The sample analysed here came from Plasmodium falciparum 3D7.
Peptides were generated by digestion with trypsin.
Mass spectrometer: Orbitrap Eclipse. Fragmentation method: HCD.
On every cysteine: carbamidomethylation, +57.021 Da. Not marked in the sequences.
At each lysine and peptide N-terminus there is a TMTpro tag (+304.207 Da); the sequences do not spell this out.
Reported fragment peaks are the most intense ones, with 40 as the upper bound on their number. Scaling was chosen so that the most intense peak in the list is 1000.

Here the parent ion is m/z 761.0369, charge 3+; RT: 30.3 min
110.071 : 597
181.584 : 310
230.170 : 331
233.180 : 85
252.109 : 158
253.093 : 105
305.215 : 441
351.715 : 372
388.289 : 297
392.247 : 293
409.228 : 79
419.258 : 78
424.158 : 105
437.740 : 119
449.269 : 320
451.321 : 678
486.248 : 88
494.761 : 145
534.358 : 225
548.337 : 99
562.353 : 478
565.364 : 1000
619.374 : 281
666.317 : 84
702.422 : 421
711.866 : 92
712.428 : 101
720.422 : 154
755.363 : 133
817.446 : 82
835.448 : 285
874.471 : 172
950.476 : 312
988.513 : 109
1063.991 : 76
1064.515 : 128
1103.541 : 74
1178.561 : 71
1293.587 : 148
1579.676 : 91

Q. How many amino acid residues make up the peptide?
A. It contains 16 residues.

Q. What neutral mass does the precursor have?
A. Take the m/z, subtract 1.00728, multiply what remains by 3, and you get 2280.089 Da.

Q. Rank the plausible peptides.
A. SGLGTDDNNDNGDHNK, 99%

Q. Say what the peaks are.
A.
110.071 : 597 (imm(H))
181.584 : 310 (n/a)
230.170 : 331 (n/a)
233.180 : 85 (n/a)
252.109 : 158 (int(HN))
253.093 : 105 (int(DH))
305.215 : 441 (whole tag)
351.715 : 372 (y3^2)
388.289 : 297 (n/a)
392.247 : 293 (b1)
409.228 : 79 (y4^2)
419.258 : 78 (n/a)
424.158 : 105 (int(NGDH))
437.740 : 119 (y5^2)
449.269 : 320 (b2)
451.321 : 678 (y1)
486.248 : 88 (y6-NH3^2)
494.761 : 145 (y6^2)
534.358 : 225 (a3)
548.337 : 99 (y2-NH3)
562.353 : 478 (b3)
565.364 : 1000 (y2)
619.374 : 281 (b4)
666.317 : 84 (y9^2)
702.422 : 421 (y3)
711.866 : 92 (n/a)
712.428 : 101 (n/a)
720.422 : 154 (b5)
755.363 : 133 (p-NH3^3)
817.446 : 82 (y4)
835.448 : 285 (b6)
874.471 : 172 (y5)
950.476 : 312 (b7)
988.513 : 109 (y6)
1063.991 : 76 (n/a)
1064.515 : 128 (b8)
1103.541 : 74 (y7)
1178.561 : 71 (b9)
1293.587 : 148 (b10)
1579.676 : 91 (b13)

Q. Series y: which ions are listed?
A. y1, y2, y3, y4, y5, y6, y7 and y9.